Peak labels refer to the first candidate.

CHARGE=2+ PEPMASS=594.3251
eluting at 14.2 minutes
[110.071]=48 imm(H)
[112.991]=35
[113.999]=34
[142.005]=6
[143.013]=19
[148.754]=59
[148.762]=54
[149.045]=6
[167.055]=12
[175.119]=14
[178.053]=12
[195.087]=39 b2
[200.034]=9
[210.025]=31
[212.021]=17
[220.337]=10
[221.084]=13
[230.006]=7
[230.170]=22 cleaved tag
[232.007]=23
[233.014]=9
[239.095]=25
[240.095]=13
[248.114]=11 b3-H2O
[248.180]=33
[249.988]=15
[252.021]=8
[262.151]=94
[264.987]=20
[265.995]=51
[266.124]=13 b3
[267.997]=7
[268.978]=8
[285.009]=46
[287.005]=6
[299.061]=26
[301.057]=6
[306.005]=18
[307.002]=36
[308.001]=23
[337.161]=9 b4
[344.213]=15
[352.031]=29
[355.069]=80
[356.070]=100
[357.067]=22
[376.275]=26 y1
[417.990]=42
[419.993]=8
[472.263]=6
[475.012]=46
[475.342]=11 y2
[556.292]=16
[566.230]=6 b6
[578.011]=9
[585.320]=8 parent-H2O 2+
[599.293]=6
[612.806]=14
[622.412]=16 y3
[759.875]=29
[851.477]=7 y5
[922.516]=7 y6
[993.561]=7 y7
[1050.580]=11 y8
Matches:
1. HGAANDFVK(+229.16) - highly likely
Matched intensity: 16%; Backbone bonds with an ion: 7 of 8; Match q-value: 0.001; Protein: Protease (DQK91_14170, A0A6P1ZHW7); Protein's organism: Oceanidesulfovibrio marinus; Order taken from the database: N5-D6

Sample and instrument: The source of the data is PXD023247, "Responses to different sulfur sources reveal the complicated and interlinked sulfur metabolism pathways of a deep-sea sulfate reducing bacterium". Source organism: Oceanidesulfovibrio marinus. Sample details: run type: fraction series; strain: CS1; material: cells. The proteins were cleaved with trypsin. Run on Q Exactive Plus, fragmented with HCD.